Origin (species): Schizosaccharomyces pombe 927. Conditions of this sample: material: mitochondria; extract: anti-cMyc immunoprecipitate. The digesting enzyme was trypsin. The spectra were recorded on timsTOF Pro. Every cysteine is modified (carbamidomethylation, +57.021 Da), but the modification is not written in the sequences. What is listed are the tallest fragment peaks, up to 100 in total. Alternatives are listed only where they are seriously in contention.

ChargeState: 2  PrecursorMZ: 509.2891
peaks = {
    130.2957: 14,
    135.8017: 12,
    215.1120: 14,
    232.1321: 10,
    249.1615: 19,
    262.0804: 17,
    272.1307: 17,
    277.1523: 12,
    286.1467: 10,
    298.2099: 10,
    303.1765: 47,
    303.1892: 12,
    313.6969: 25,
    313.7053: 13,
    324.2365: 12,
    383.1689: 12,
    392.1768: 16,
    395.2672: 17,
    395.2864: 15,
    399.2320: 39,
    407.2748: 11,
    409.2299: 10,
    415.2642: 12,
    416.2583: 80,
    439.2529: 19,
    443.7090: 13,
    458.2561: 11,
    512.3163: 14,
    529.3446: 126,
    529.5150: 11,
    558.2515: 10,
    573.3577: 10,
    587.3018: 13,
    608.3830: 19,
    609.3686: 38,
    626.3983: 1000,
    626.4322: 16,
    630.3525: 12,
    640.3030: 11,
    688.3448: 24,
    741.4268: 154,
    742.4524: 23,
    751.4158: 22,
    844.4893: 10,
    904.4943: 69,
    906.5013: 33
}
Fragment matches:
303.1765 y3 +AGR
416.2583 y4 +L
529.3446 y5 +L
626.3983 y6 +P
313.7053 y6(2+)
741.4268 y7 +D
904.4943 y8 +Y
277.1523 b2 +LY
392.1768 b3 +D
215.1120 y2-NH3
286.1467 y3-NH3
399.2320 y4-NH3
512.3163 y5-NH3
609.3686 y6-NH3
249.1615 a2
298.2099 int LLA
395.2672 int PLLA
439.2529 int DPLL
Suggested sequence: LYDPLLAGR - very strong
Chemical formula: C47H76N12O13; Explained intensity: 80%; Bond coverage: 6 of 8; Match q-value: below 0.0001; Protein: Probable acid phosphatase SPBC4.06 (SPBC4.06, Q9USS6); Location: 212-220; Taxon: Schizosaccharomyces pombe; Precursor neutral mass: 1016.564 Da; Order not shown by the fragments: A7-R9